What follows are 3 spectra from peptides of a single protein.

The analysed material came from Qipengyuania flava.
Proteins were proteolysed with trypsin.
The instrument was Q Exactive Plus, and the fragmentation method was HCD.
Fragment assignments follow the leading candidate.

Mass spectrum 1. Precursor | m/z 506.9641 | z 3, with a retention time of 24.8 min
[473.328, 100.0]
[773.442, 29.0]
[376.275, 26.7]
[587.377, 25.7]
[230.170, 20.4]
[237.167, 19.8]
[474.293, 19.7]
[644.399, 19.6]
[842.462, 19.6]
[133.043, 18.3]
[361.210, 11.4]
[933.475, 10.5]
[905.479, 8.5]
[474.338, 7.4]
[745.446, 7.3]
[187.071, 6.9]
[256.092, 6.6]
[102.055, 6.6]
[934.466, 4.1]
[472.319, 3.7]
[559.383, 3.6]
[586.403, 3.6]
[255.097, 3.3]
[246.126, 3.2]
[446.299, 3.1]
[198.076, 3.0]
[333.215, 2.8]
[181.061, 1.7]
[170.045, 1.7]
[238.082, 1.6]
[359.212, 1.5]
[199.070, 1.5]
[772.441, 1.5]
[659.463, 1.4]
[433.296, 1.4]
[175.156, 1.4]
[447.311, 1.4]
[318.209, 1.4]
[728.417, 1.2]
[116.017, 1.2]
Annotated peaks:
ion	m/z
immonium E	102.06
immonium C(cam)	133.04
int(GE)	187.07
tag ion	230.17
y2(2+)	237.17
a1	333.22
b1	361.21
y1	376.28
a2	446.30
y2	473.33
b2	474.29
a3	559.38
b3	587.38
b4	644.40
a5	745.45
b5	773.44
a6	905.48
b6	933.48
Sequences that fit:
1. (tmt)-MLIGEC(cam)LPK(tmt) | 99%

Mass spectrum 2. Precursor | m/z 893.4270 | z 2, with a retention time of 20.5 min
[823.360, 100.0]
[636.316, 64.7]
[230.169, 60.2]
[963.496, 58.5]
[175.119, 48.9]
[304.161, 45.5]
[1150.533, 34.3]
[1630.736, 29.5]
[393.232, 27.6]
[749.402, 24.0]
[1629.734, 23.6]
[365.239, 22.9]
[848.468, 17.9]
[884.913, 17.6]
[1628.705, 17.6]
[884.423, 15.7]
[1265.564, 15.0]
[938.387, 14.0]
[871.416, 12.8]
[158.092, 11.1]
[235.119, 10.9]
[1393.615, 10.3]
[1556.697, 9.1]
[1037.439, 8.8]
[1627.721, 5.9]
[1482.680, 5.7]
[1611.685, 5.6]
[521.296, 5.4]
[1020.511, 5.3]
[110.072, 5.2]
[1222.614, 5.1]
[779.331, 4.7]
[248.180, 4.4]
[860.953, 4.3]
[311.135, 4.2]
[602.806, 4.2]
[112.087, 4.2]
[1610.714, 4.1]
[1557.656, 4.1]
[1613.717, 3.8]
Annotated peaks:
ion	m/z
immonium R-17	112.09
y1-17	158.09
y1	175.12
tag ion	230.17
y2	304.16
a1	365.24
b1	393.23
b2	521.30
b3	636.32
b4	749.40
y7	823.36
b5	848.47
p-18(2+)	884.42
p-17(2+)	884.91
y8	938.39
b6	963.50
b7	1020.51
y10	1150.53
b9	1222.61
y11	1265.56
y12	1393.62
b11	1482.68
Sequences that fit:
1. (tmt)-YQDLVDGTTMEER | 99%

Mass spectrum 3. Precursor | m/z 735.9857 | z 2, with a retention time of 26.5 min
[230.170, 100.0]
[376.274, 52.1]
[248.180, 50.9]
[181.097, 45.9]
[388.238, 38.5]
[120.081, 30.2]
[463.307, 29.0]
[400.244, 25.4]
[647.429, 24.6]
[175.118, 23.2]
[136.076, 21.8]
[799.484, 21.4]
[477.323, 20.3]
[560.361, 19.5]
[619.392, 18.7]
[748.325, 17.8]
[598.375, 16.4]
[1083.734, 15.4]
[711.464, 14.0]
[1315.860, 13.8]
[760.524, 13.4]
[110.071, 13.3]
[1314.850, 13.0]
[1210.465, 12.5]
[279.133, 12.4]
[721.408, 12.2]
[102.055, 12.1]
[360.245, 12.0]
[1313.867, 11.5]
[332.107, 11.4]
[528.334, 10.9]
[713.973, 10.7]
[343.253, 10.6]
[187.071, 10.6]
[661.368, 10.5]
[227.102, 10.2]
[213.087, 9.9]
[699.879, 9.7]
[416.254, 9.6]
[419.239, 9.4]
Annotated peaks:
ion	m/z
tag ion	230.17
a2	360.25
y1	376.27
b2	388.24
y2	477.32
b4	598.38
y4	647.43
b5	711.46
y5	760.52
y8	1083.73
Sequences that fit:
1. (tmt)-GTPILLGITK(tmt) | 99%

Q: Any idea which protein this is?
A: DNA-directed RNA polymerase subunit beta' (rpoC, A0A3T1CE65).

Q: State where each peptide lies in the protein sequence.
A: MLIGECLPK (586-594), YQDLVDGTTMEER (1043-1055), GTPILLGITK (1301-1310).

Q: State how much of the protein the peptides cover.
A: Coverage: 32 of 1442 residues, 2%.